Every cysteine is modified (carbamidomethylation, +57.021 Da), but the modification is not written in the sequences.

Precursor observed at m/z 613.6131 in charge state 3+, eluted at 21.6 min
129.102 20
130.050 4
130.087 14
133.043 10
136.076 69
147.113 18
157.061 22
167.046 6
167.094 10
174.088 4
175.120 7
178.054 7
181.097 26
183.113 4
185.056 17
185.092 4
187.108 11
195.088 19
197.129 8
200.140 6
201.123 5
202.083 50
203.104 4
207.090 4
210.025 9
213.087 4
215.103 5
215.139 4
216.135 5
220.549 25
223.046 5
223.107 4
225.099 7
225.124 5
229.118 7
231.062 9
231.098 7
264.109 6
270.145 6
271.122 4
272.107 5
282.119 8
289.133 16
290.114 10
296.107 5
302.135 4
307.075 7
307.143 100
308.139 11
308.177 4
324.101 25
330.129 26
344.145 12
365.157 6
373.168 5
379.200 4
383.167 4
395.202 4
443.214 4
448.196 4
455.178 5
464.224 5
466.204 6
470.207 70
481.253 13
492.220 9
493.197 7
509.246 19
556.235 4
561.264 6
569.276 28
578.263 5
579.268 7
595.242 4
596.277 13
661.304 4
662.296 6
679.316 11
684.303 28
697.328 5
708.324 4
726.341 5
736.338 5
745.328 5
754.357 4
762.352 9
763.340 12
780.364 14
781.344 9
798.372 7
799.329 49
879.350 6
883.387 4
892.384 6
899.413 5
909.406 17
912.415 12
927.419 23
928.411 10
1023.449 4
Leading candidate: SNIGHSTTELDDVYCK
Conf.: near certain
Other contenders: none in contention
Chemical formula: C76H119N21O30S
Calculated monoisotopic mass: 1837.8152 Da
Matched intensity: 72%
Cleavages seen: 12 of 15
Taxon: Plasmodium falciparum
Measured neutral mass: 1837.817 Da
Specificity: one end was not made by the enzyme
Order taken from the database: S1-N2, I3-H5
Identified fragments: y1-H2O (129.102); y1-NH3 (130.087); imm(C(cam)) (133.043); imm(Y) (136.076); y1 (147.113); internal GH-CO (167.094); a2 (174.088); b2-NH3 (185.056); internal TT-H2O (185.092); internal DV-CO (187.108); internal GH (195.088); internal LD-CO (201.123); b2 (202.083); internal TT (203.104); internal HS-H2O (207.090); internal TE-H2O (213.087); internal DV (215.103); internal HS (225.099); internal LD (229.118); internal DD (231.062); internal TE (231.098); internal GHS-H2O (264.109); internal GHS (282.119); y2-H2O (289.133); y2-NH3 (290.114); internal YC-CO (296.107); y2 (307.143); internal YC (324.101); internal DDV (330.129); internal LDD (344.145); internal GHST (383.167); internal IGHS (395.202); internal LDDV (443.214); y7-NH3(2+) (448.196); y3 (470.207); a5 (481.253); b5-NH3 (492.220); b5 (509.246); y4 (569.276); b11(2+) (578.263); b6 (596.277); b7-H2O (679.316); y5 (684.303); b7 (697.328); b8-H2O (780.364); b8-NH3 (781.344); b8 (798.372); y6 (799.329); b9-H2O (909.406); y7 (912.415); b9 (927.419); y8-H2O (1023.449)

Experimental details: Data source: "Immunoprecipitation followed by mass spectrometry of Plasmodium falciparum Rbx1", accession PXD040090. The sample under study is from Plasmodium falciparum 3D7. Experimental condition: treatment: Myc-Trap immunoprecipitation; extract: anti-Myc immunoprecipitate eluate. Proteins were subjected to digestion with trypsin. Acquisition details: instrument Q Exactive HF, fragmentation HCD.